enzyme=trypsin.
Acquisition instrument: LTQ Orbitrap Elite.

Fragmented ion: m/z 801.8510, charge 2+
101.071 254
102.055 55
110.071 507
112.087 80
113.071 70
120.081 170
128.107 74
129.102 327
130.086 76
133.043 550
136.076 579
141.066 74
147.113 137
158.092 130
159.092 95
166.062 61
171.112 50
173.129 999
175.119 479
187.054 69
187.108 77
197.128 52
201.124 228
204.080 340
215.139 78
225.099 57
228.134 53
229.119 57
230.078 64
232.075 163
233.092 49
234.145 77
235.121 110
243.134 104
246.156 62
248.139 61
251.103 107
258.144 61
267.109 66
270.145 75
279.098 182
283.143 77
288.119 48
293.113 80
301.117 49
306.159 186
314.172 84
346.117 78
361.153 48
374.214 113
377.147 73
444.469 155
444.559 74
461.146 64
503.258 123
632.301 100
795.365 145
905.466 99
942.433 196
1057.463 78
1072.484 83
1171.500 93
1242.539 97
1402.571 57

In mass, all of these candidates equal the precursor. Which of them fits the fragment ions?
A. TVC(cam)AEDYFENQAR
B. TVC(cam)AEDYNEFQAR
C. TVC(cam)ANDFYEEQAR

TVC(cam)ANDFYEEQAR, choice C. Totals of matched b and y ions: 8 for A, 8 for B and 13 for C.

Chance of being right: 0.99
Labelled peaks: imm Q (101.071) | imm E (102.055) | imm R-NH3 (112.087) | imm F (120.081) | imm C(cam) (133.043) | imm Y (136.076) | y1-NH3 (158.092) | a2 (173.129) | y1 (175.119) | b2 (201.124) | int. C(cam)A-CO (204.080) | int. ND (230.078) | int. C(cam)A (232.075) | y2 (246.156) | int. YE (293.113) | int. AND (301.117) | int. C(cam)AN (346.117) | b3 (361.153) | y3 (374.214) | int. NDF (377.147) | int. C(cam)AND (461.146) | y4 (503.258) | y5 (632.301) | y6 (795.365) | y7 (942.433) | y8 (1057.463) | y9 (1171.500) | y10 (1242.539) | y11 (1402.571)